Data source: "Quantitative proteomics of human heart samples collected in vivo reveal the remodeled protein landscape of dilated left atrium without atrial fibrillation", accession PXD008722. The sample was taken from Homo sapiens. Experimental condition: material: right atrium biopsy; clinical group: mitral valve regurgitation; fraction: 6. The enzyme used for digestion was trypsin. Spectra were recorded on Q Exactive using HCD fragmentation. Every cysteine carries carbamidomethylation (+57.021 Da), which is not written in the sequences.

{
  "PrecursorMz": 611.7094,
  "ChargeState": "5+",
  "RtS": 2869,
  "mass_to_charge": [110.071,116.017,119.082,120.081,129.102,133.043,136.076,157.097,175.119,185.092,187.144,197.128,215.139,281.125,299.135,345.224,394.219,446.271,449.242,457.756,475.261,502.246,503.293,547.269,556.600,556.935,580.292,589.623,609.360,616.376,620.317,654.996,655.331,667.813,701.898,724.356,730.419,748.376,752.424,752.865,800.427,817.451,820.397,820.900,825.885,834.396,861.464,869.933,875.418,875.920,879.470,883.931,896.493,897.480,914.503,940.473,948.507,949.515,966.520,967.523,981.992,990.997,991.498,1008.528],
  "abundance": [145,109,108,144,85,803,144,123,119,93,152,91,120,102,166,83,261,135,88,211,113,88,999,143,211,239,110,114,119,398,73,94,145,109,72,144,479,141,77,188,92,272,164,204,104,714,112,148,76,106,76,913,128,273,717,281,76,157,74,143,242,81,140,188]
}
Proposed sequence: KAGHPFMWNQHLGYVLTCPSNLGTGLR - 99%
Calculated mass: 3053.5116 Da
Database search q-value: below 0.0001
Protein: Creatine kinase M-type (CKM, P06732)
Protein's organism: Homo sapiens
Measured neutral mass: 3053.511 Da
Order not fixed by the main ion series: K1-H4, P5-H11, G25-L26
Fragment assignments:
110.071  Imm-H
120.081  b3-H2O^2+
133.043  Imm-C(cam)
136.076  Imm-Y
157.097  internal-PS-CO
175.119  y1
185.092  internal-PS
187.144  internal-LT-CO
197.128  internal-LT-H2O
215.139  internal-LT
281.125  internal-PSN-H2O
299.135  internal-PSN
345.224  y3
394.219  b4
446.271  y4
449.242  y9-NH3^2+
457.756  y9^2+
502.246  b13^3+
503.293  y5
556.600  b14^3+
556.935  b14^3+ isotope
589.623  b15^3+
616.376  y6
667.813  b11^2+
724.356  b12^2+
730.419  y7
752.865  b13^2+
800.427  y8-NH3
817.451  y8
825.885  b14-NH3^2+
834.396  b14^2+
875.418  b15-NH3^2+
875.920  b15-NH3^2+ isotope
883.931  b15^2+
896.493  y9-H2O
897.480  y9-NH3
914.503  y9
940.473  b16^2+
981.992  b17-H2O^2+
990.997  b17^2+
991.498  b17^2+ isotope